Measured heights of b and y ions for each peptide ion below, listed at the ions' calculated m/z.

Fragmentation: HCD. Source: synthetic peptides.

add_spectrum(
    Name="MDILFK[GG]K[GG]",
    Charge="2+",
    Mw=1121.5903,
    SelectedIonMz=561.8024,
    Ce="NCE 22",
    peaks=[(247.075, 480, "b2"), (261.156, 330, "y1"), (360.159, 689, "b3"), (438.769, 140, "y5^2"), (473.243, 280, "b4"), (496.282, 40, "y6^2"), (503.294, 460, "y2"), (620.311, 150, "b5"), (650.362, 999, "y3"), (763.446, 689, "y4"), (862.449, 200, "b6"), (876.530, 330, "y5"), (991.557, 200, "y6")]
)

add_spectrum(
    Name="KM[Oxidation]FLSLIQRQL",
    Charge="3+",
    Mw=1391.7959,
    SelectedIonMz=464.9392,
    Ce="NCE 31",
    peaks=[(132.102, 110, "y1"), (260.160, 10, "y2"), (272.664, 10, "y4^2"), (276.138, 30, "b2"), (312.165, 20, "b5^2"), (329.206, 60, "y5^2"), (416.262, 140, "y3"), (423.206, 20, "b3"), (536.290, 60, "b4"), (544.320, 999, "y4"), (623.322, 210, "b5"), (631.358, 20, "b10^2"), (657.404, 370, "y5"), (736.406, 310, "b6"), (770.488, 40, "y6"), (849.490, 10, "b7"), (857.520, 10, "y7")]
)

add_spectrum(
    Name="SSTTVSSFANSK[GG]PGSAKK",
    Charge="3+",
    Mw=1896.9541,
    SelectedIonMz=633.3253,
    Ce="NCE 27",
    peaks=[(147.113, 40, "y1"), (175.071, 130, "b2"), (275.208, 10, "y2"), (276.119, 10, "b3"), (294.179, 20, "y6^2"), (346.245, 10, "y3"), (377.167, 20, "b4"), (415.248, 10, "y7^2"), (458.764, 20, "y8^2"), (476.235, 20, "b5"), (490.298, 20, "y5"), (515.786, 40, "y9^2"), (551.304, 60, "y10^2"), (587.351, 350, "y6"), (624.838, 100, "y11^2"), (668.354, 200, "y12^2"), (711.870, 999, "y13^2"), (761.405, 649, "y14^2"), (811.928, 589, "y15^2"), (829.489, 40, "y7"), (862.452, 400, "y16^2"), (905.968, 50, "y17^2"), (916.521, 50, "y8"), (1030.564, 70, "y9"), (1101.601, 60, "y10"), (1248.670, 10, "y11"), (1422.734, 20, "y13")]
)

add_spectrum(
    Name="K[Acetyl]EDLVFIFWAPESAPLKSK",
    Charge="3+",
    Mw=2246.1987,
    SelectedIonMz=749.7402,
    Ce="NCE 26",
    peaks=[(234.145, 40, "y2"), (300.155, 90, "b2"), (362.240, 10, "y3"), (415.182, 70, "b3"), (444.247, 70, "b7^2"), (478.774, 609, "y9^2"), (514.293, 150, "y10^2"), (517.781, 90, "b8^2"), (528.266, 50, "b4"), (572.377, 130, "y5"), (607.332, 60, "y11^2"), (610.821, 80, "b9^2"), (627.335, 100, "b5"), (643.414, 40, "y6"), (646.340, 20, "b10^2"), (680.867, 70, "y12^2"), (730.446, 90, "y7"), (737.409, 20, "y13^2"), (774.403, 190, "b6"), (810.943, 80, "y14^2"), (859.488, 70, "y8"), (860.477, 100, "y15^2"), (887.487, 250, "b7"), (917.019, 30, "y16^2"), (956.541, 999, "y9"), (974.533, 160, "y17^2"), (1027.578, 270, "y10"), (1034.556, 330, "b8"), (1039.054, 40, "y18^2"), (1213.658, 120, "y11"), (1220.635, 20, "b9"), (1291.672, 40, "b10"), (1360.726, 60, "y12")]
)

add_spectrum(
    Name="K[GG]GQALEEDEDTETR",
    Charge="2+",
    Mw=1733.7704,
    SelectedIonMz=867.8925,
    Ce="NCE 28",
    peaks=[(175.119, 60, "y1"), (276.167, 210, "y2"), (300.167, 210, "b2"), (405.209, 60, "y3"), (428.225, 390, "b3"), (499.262, 360, "b4"), (506.257, 270, "y4"), (612.346, 460, "b5"), (621.284, 120, "y5"), (718.313, 50, "y12^2"), (741.389, 220, "b6"), (750.326, 210, "y6"), (865.353, 330, "y7"), (870.432, 120, "b7"), (985.458, 90, "b8"), (994.396, 549, "y8"), (1114.501, 50, "b9"), (1123.439, 999, "y9"), (1229.528, 90, "b10"), (1236.523, 729, "y10"), (1307.560, 669, "y11"), (1330.576, 20, "b11"), (1435.618, 190, "y12"), (1459.618, 60, "b12"), (1492.640, 210, "y13"), (1560.666, 20, "b13")]
)

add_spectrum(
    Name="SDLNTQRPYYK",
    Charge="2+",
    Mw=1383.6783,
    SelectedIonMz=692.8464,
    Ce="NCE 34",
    peaks=[(147.113, 440, "y1"), (203.066, 480, "b2"), (310.176, 460, "y2"), (316.150, 210, "b3"), (408.204, 60, "b7^2"), (430.193, 80, "b4"), (456.730, 30, "b8^2"), (473.239, 60, "y3"), (478.253, 80, "y7^2"), (531.241, 70, "b5"), (535.275, 210, "y8^2"), (570.292, 350, "y4"), (591.817, 539, "y9^2"), (649.330, 80, "y10^2"), (726.393, 290, "y5"), (815.401, 270, "b7"), (854.452, 440, "y6"), (955.500, 779, "y7"), (1069.542, 999, "y8"), (1075.517, 300, "b9"), (1182.627, 210, "y9"), (1238.580, 190, "b10"), (1297.654, 30, "y10")]
)

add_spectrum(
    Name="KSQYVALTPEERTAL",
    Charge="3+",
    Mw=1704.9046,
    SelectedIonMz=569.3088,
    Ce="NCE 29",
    peaks=[(132.102, 70, "y1"), (203.139, 20, "y2"), (303.666, 30, "b5^2"), (339.184, 60, "b6^2"), (344.193, 20, "b3"), (395.727, 20, "b7^2"), (408.217, 999, "y7^2"), (446.250, 120, "b8^2"), (458.740, 100, "y8^2"), (460.288, 40, "y4"), (507.256, 50, "b4"), (589.330, 180, "y5"), (606.325, 110, "b5"), (677.362, 400, "b6"), (718.373, 190, "y6"), (787.912, 20, "b14^2"), (790.446, 350, "b7"), (815.426, 989, "y7"), (891.493, 120, "b8"), (916.473, 90, "y8"), (1029.557, 20, "y9")]
)

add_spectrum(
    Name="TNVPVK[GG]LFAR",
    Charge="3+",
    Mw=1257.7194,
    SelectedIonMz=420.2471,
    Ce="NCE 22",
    peaks=[(175.119, 30, "y1"), (216.098, 529, "b2"), (246.156, 100, "y2"), (253.658, 20, "y4^2"), (315.166, 250, "b3"), (374.727, 190, "y5^2"), (377.216, 40, "b6^2"), (393.224, 410, "y3"), (412.219, 50, "b4"), (424.261, 40, "y6^2"), (472.787, 999, "y7^2"), (506.309, 410, "y4"), (511.287, 70, "b5"), (522.322, 340, "y8^2"), (579.343, 20, "y9^2"), (748.446, 90, "y5"), (753.425, 40, "b6"), (847.515, 20, "y6"), (944.568, 40, "y7")]
)

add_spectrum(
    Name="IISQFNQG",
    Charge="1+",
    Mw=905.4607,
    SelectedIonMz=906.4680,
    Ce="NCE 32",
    peaks=[(204.098, 370, "y2"), (227.175, 999, "b2"), (314.207, 180, "b3"), (318.141, 400, "y3"), (442.266, 270, "b4"), (465.209, 220, "y4"), (589.334, 270, "b5"), (680.300, 50, "y6"), (703.377, 130, "b6"), (793.384, 30, "y7"), (831.436, 90, "b7")]
)

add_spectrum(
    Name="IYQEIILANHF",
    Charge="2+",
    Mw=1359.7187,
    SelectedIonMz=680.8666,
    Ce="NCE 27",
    peaks=[(166.086, 749, "y1"), (277.155, 440, "b2"), (303.145, 200, "y2"), (405.213, 330, "b3"), (417.188, 220, "y3"), (488.225, 470, "y4"), (534.256, 619, "b4"), (542.793, 170, "y9^2"), (601.309, 789, "y5"), (647.340, 330, "b5"), (714.393, 999, "y6"), (760.424, 160, "b6"), (827.477, 569, "y7"), (956.520, 699, "y8"), (1084.579, 579, "y9"), (1247.642, 180, "y10")]
)

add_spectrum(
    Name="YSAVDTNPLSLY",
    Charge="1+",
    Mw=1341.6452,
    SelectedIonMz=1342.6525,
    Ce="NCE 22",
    peaks=[(382.197, 10, "y3"), (421.208, 20, "b4"), (536.235, 30, "b5"), (592.334, 999, "y5"), (637.283, 40, "b6"), (706.377, 220, "y6"), (751.326, 559, "b7"), (807.425, 90, "y7"), (848.378, 60, "b8"), (922.452, 100, "y8"), (961.463, 440, "b9"), (1021.520, 70, "y9"), (1048.495, 390, "b10"), (1092.557, 80, "y10"), (1161.579, 779, "b11")]
)